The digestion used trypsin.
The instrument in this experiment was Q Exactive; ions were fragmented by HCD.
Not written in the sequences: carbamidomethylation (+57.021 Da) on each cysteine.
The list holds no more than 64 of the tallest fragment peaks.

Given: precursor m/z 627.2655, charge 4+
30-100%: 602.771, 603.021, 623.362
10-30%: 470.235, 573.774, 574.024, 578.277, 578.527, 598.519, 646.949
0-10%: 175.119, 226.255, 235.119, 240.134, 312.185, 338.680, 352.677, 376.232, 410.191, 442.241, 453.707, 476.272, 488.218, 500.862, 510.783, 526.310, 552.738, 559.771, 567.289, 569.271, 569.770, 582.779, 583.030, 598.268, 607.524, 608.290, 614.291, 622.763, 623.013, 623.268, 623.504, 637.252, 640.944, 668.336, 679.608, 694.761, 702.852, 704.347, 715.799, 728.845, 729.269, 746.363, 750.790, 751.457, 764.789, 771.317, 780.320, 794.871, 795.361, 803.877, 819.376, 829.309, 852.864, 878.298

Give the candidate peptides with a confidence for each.
- RSPEPHDSS[+79.9663]EADS[+79.9663]AEKPTHIR (85%)
- RSPEPHDS[+79.9663]SEADS[+79.9663]AEKPTHIR (10%)
The doubt is over which residue is modified.

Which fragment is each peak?
175.119 (y1), 235.119 (int. PH), 312.185 (y5++), 352.677 (b6++), 376.232 (y6++), 410.191 (b7++), 442.241 (a4), 453.707 (b8++), 470.235 (b4), 476.272 (y8++), 488.218 (b9-H3PO4++), 510.783 (y9-H3PO4++), 526.310 (y4), 552.738 (b10-H3PO4++), 559.771 (y9++), 567.289 (b5), 602.771 (precursor-H3PO4++++), 603.021 (precursor-H3PO4++++ M+1), 622.763 (precursor-H2O++++), 623.013 (precursor-NH3++++), 623.268 (precursor-NH3++++ M+1), 623.362 (y5), 637.252 (b11++), 668.336 (y12-H3PO4++), 679.608 (y17+++), 694.761 (b12++), 704.347 (b6), 729.269 (b13-H3PO4++), 751.457 (y6), 764.789 (b14-H3PO4++), 819.376 (b7), 829.309 (b15-H3PO4++), 852.864 (y15-H3PO4++), 878.298 (b15++)

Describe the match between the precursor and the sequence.
Referenced to the computed m/z of 627.2653, the error is +0.2 ppm.

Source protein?
Protein BTR1 (BTR1, Q9LZ82), residues 18 to 38 (shared; other genes: 2).

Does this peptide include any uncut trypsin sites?
Cleavage did not occur after R1; the total is 1.